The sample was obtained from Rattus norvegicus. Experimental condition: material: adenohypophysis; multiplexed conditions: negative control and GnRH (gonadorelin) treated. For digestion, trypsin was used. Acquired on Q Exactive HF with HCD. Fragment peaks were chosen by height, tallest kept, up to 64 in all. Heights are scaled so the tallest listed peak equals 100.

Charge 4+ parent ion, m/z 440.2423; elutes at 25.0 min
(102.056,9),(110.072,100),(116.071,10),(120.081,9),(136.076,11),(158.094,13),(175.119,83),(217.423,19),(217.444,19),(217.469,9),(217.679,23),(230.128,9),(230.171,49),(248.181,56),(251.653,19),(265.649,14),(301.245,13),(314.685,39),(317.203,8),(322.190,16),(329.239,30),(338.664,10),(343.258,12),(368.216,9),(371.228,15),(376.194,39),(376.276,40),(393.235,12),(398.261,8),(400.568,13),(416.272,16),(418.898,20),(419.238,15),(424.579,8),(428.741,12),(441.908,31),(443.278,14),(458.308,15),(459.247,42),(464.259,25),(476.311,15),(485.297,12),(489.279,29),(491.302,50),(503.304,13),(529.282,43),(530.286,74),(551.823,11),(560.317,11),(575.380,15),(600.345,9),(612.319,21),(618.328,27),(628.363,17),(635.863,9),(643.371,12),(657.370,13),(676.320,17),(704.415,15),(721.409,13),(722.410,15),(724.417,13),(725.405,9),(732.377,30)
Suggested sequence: [TMT6plex]-VSSDNVADLHDK[TMT6plex] (confidence 0.99)
PTMs: a TMT 6/10/11-plex tag on the N-terminus and a TMT 6/10/11-plex tag on K12 | Calculated mass: 1756.9361 Da | Intensity explained: 36% | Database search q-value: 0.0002 | From protein: Proteasome subunit beta type-5 (Psmb5, P28075) | Taxon: Rattus norvegicus | Order taken from the database: none
Peak annotations:
- 376.276: y1+ +K[TMT6plex]
- 491.302: y2+ +D
- 628.363: y3+ +H
- 314.685: y3++
- 371.228: y4++ +L
- 428.741: y5++ +D
- 464.259: y6++ +A
- 329.239: b1+ +[TMT6plex]-V
- 416.272: b2+ +S
- 503.304: b3+ +S
- 618.328: b4+ +D
- 732.377: b5+ +N
- 724.417: y4-NH3+
- 398.261: b2-H2O+
- 485.297: b3-H2O+
- 301.245: a1+
- 110.072: imm. H
- 230.171: whole tag